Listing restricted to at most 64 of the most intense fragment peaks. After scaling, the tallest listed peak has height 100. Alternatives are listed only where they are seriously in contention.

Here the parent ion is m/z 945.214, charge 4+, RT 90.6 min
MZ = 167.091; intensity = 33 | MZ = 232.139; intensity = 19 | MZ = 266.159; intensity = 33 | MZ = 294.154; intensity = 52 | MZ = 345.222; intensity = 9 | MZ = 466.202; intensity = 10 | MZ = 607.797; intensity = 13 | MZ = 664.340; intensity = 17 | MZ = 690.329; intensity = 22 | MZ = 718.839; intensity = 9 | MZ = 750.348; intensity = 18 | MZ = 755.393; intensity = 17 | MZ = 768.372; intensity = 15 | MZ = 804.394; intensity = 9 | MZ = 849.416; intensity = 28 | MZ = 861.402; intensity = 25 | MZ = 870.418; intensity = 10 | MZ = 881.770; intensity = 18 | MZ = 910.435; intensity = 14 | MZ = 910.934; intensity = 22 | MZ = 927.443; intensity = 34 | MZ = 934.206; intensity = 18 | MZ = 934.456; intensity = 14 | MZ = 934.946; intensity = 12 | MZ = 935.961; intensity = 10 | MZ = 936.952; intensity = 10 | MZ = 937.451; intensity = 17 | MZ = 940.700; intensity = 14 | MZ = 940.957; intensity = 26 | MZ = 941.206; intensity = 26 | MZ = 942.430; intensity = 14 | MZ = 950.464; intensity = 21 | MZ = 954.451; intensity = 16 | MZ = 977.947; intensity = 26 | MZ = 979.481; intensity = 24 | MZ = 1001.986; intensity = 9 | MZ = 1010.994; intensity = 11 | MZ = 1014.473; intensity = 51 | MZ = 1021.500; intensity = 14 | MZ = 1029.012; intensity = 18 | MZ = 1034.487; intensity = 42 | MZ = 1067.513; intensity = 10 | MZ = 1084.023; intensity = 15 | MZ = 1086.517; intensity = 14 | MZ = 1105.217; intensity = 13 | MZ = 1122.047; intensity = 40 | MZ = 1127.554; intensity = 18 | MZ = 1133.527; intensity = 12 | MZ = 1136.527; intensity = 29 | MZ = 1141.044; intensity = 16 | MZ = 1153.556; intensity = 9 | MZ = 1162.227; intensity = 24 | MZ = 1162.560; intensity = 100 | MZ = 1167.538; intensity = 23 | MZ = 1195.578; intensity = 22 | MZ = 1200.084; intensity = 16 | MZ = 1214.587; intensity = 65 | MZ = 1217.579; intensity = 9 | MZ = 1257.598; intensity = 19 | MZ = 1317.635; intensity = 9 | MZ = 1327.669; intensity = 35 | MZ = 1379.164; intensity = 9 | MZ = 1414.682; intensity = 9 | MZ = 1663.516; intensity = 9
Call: H[Carbamidomethyl]VGDLGNVTADKDGVADVSIEDSVISLSGDHC[Carbamidomethyl]IIGR
Conf.: 0.65
Other possibilities: none close
Measured neutral mass: 3776.827 Da
Matched peaks:
167.091: a1
232.139: y2
266.159: a2
294.154: b2
345.222: y3
466.202: b4
607.797: y11²⁺
664.340: y12²⁺
690.329: b13²⁺
718.839: b14²⁺
750.348: b7
755.393: y6
768.372: b15²⁺
849.416: b8
861.402: b17²⁺
870.418: y7
910.934: b18²⁺
927.443: y8
935.961: y17²⁺
940.700: precursor-H2O⁴⁺
940.957: precursor-NH3⁴⁺
941.206: precursor-NH3⁴⁺ iso1
950.464: b9
954.451: b19²⁺
979.481: y18²⁺
1001.986: b20-H2O²⁺
1010.994: b20²⁺
1014.473: y9
1021.500: b10
1029.012: y19²⁺
1086.517: y20²⁺
1122.047: y21²⁺
1127.554: y10
1136.527: b11
1162.227: y34³⁺
1167.538: b23-H2O²⁺
1200.084: y23²⁺
1214.587: y11
1257.598: y24²⁺
1327.669: y12
1379.164: y26²⁺
1414.682: y27²⁺

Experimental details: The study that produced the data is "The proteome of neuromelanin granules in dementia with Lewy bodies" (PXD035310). The biological source of the sample is Homo sapiens. Proteolytic enzyme: trypsin. The instrument was Orbitrap Fusion Lumos, and the fragmentation method was HCD.